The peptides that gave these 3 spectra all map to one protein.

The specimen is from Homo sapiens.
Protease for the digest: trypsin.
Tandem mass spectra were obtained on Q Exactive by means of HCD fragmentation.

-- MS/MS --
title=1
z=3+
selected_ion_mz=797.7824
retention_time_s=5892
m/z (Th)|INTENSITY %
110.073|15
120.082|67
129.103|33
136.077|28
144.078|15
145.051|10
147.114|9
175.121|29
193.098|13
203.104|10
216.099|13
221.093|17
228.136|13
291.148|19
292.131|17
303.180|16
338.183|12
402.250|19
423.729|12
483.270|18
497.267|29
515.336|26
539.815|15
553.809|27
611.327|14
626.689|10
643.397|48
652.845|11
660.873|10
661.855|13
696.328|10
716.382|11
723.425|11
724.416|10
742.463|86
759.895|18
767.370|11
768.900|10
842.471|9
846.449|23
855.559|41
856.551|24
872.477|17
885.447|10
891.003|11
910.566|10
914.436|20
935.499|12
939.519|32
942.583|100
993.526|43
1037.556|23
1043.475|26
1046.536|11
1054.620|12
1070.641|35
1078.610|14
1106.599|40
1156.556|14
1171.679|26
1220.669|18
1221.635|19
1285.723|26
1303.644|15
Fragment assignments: 120.082 imm F; 175.121 y1; 216.099 int(NT); 228.136 int(IN); 303.180 y2; 402.250 y3; 423.729 b7++; 497.267 b8++; 515.336 y4; 553.809 b9++; 643.397 y5; 652.845 b11-NH3++; 716.382 b12-H2O++; 742.463 y6; 759.895 b13-H2O++; 768.900 b13++; 846.449 b7; 855.559 y7; 942.583 y8; 993.526 b8; 1070.641 y9; 1078.610 a9; 1106.599 b9; 1171.679 y10; 1285.723 y11
Best match: KADREVFFINTQSIVQLVQR (prob. 99%)
Apparently also in the isolation window: GYAFIEFASFEDAK (2+, m/z 797.88): 147.114 y1; 221.093 b2; 292.131 b3; 696.328 y6; 914.436 y8; 1043.475 y9; 1156.556 y10

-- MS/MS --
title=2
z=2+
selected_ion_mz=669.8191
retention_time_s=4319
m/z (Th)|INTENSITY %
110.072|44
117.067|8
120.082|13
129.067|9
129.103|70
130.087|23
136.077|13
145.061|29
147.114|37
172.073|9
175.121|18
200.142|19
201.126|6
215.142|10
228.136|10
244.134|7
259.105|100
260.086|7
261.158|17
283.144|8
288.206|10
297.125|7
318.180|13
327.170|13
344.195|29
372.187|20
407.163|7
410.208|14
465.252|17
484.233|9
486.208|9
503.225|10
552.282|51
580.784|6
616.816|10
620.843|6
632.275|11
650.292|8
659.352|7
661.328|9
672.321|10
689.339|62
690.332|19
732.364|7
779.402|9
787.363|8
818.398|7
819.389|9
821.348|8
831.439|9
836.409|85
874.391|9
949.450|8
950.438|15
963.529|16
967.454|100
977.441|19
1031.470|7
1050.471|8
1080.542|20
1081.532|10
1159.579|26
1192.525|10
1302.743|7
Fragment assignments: 110.072 imm H; 117.067 a2; 120.082 imm F; 129.103 y1-H2O; 130.087 y1-NH3; 145.061 b2; 147.114 y1; 172.073 int(GN); 200.142 int(NI-CO); 228.136 int(NI); 244.134 y2-NH3; 259.105 b3; 261.158 y2; 318.180 y3; 344.195 a4; 372.187 b4; 465.252 y4; 484.233 y8++; 486.208 b5-NH3; 503.225 b5; 552.282 y5; 650.292 b6; 672.321 y6-NH3; 689.339 y6; 787.363 b7; 818.398 y7-H2O; 819.389 y7-NH3; 836.409 y7; 874.391 b8; 949.450 y8-H2O; 950.438 y8-NH3; 967.454 y8; 1080.542 y9; 1192.525 b11
Best match: SGNIMFHSFGNK (prob. 99%)

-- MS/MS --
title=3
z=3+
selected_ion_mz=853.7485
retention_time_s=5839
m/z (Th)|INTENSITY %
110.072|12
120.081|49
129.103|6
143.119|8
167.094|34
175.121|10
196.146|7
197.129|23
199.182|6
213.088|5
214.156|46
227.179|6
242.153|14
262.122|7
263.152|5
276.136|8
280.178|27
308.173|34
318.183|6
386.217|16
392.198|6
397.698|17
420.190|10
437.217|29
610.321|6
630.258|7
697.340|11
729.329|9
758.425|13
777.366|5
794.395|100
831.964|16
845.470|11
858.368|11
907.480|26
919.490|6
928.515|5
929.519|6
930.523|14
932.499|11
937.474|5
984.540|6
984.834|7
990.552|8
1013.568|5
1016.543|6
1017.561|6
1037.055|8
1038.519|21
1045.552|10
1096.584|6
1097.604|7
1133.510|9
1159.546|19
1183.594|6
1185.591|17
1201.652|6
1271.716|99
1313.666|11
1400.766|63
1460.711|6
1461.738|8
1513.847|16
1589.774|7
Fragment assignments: 110.072 imm H; 120.081 imm F; 175.121 y1; 214.156 a2; 242.153 b2; 386.217 y3; 397.698 y7++; 630.258 int(PDGTC(cam)V); 697.340 y6; 777.366 y7-NH3; 794.395 y7; 907.480 y8; 1038.519 y9; 1159.546 y20++; 1185.591 y10; 1313.666 y11; 1460.711 y12; 1589.774 y13
Best match: QLPDGTC(cam)VVEFQFMLPSSHPNR (prob. 99%)

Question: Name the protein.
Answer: Acetyl-CoA carboxylase 2 (ACACB, O00763).